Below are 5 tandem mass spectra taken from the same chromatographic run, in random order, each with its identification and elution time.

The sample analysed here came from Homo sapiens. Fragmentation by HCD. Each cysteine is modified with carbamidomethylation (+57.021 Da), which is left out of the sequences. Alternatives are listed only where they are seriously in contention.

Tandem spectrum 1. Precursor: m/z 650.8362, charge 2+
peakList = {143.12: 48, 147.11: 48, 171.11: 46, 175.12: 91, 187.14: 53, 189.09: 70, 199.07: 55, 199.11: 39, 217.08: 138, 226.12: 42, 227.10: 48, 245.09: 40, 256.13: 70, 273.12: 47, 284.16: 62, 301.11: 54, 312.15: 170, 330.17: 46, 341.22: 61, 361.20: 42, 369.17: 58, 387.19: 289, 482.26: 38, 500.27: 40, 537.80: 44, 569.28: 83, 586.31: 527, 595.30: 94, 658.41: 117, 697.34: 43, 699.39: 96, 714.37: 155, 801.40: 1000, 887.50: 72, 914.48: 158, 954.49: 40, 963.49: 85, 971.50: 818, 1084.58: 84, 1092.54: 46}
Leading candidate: DTIGISQPQWR (prob. 99%)
Interpreted peaks:
* 801.40 = y6
* 971.50 = y8
* 586.31 = y4
* 387.19 = b4
* 312.15 = b3-H2O
* 914.48 = y7
* 714.37 = y5
* 217.08 = b2
* 175.12 = y1
* 1084.58 = y9
* 189.09 = a2
* 369.17 = b4-H2O
* 199.07 = b2-H2O
* 143.12 = IG-CO internal
* 330.17 = b3
* 171.11 = IG internal
* 361.20 = y2
* 226.12 = QP internal
* 500.27 = b5
* 954.49 = y8-NH3
* 482.26 = b5-H2O
Recorded at 67.3 min

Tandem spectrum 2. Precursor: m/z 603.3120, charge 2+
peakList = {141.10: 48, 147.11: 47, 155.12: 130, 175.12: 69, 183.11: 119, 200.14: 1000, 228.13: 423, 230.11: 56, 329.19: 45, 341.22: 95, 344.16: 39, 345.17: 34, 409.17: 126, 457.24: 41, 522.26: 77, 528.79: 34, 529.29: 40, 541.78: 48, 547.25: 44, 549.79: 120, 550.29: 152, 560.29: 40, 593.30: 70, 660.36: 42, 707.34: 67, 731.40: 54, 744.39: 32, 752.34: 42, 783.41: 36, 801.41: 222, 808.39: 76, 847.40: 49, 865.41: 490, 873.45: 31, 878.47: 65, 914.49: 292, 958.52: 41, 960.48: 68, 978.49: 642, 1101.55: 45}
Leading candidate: NILGTNAIM[Oxidation]DK (prob. 99%)
Interpreted peaks:
* 200.14 = a2
* 978.49 = y9
* 865.41 = y8
* 228.13 = b2
* 914.49 = y9-CH4SO
* 801.41 = y8-CH4SO
* 409.17 = y3
* 341.22 = b3
* 522.26 = y4
* 808.39 = y7
* 593.30 = y5
* 960.48 = y9-H2O
* 707.34 = y6
* 847.40 = y8-H2O
* 147.11 = y1
* 344.16 = GTNA internal
* 345.17 = y3-CH4SO
Recorded at 55.7 min

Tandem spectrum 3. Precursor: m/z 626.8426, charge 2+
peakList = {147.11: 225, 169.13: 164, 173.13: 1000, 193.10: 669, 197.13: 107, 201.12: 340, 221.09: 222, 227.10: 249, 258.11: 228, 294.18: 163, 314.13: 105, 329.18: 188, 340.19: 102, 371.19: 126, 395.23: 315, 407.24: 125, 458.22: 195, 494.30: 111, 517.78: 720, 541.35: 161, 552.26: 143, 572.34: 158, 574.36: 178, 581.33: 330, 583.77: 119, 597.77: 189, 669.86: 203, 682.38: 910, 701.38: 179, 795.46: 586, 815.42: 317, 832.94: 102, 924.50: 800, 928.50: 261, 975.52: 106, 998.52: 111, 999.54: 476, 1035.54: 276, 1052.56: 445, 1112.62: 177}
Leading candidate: SLQEITSVTFK (prob. 99%)
Interpreted peaks:
* 173.13 = a2
* 682.38 = y6
* 924.50 = y8
* 517.78 = y9-H2O 2+
* 795.46 = y7
* 1052.56 = y9
* 201.12 = b2
* 581.33 = y5
* 395.23 = y3
* 1035.54 = y9-NH3
* 258.11 = QE internal
* 147.11 = y1
* 458.22 = b4
* 329.18 = b3
* 294.18 = y2
* 371.19 = LQE internal
* 494.30 = y4
Recorded at 72.1 min

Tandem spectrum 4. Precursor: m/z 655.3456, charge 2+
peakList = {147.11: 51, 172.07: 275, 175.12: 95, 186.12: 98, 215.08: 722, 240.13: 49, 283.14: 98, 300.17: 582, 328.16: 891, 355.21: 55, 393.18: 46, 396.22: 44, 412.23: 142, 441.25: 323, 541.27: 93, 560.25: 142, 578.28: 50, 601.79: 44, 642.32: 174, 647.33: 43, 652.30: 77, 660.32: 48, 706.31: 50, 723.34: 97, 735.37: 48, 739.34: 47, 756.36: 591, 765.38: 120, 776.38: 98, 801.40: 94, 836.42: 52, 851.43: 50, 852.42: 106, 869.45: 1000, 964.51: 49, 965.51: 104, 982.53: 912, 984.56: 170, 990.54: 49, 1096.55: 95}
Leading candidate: [Carbamyl]-GNILLNTEGHAK (prob. 99%)
Interpreted peaks:
* 869.45 = y8
* 982.53 = y9
* 328.16 = b3
* 215.08 = b2
* 756.36 = y7
* 300.17 = a3
* 441.25 = b4
* 642.32 = y6
* 412.23 = y4
* 852.42 = y8-NH3
* 965.51 = y9-NH3
* 541.27 = y5
* 355.21 = y3
* 147.11 = y1
* 851.43 = y8-H2O
* 964.51 = y9-H2O
* 739.34 = y7-NH3
Recorded at 59.7 min

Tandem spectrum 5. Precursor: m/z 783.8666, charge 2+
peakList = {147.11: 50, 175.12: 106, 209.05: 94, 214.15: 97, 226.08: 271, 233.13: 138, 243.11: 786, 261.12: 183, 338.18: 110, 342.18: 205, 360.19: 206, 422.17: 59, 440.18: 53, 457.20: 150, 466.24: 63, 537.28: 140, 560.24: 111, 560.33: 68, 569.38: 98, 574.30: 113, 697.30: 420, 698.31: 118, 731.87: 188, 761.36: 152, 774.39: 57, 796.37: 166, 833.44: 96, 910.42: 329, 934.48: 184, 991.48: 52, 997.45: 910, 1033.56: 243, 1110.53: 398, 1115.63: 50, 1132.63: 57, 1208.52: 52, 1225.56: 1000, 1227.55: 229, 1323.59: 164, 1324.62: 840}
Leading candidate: NQVDLSNVCAQYR (prob. 99%)
Interpreted peaks:
* 1225.56 = y10
* 997.45 = y8
* 1324.62 = y11
* 243.11 = b2
* 697.30 = y5
* 1110.53 = y9
* 910.42 = y7
* 226.08 = b2-NH3
* 342.18 = b3
* 796.37 = y6
* 457.20 = b4
* 537.28 = y4
* 338.18 = y2
* 175.12 = y1
* 466.24 = y3
* 440.18 = b4-NH3
* 1208.52 = y10-NH3
Recorded at 59.8 min